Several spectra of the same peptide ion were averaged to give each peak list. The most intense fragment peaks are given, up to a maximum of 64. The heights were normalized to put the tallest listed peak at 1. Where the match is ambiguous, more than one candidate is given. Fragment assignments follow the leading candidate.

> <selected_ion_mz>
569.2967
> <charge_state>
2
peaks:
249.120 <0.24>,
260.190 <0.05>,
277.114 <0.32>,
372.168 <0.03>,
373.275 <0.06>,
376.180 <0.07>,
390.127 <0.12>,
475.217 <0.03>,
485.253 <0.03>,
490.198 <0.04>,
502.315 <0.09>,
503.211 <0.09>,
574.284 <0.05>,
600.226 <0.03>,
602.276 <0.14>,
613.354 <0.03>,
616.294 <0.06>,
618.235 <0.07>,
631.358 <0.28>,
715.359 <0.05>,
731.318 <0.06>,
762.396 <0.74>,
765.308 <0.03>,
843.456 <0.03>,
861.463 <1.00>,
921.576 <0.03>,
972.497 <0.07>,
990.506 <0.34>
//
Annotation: 249.120 = a2; 260.190 = y2; 277.114 = b2; 372.168 = internal EEI; 373.275 = y3; 376.180 = b3; 390.127 = internal MEE; 485.253 = internal EEIL; 502.315 = y4; 503.211 = internal MEEI; 613.354 = y5-H2O; 631.358 = y5; 762.396 = y6; 765.308 = b6; 843.456 = y7-H2O; 861.463 = y7; 972.497 = y8-H2O; 990.506 = y8
Peptide matches:
1. FEVMEEILK (99%)
Modifications: none
Matched intensity: 87%
Cleavages seen: 7 of 8
Order taken from the database: L8-K9

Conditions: Sample: Zea mays. Precursors were fragmented using CID.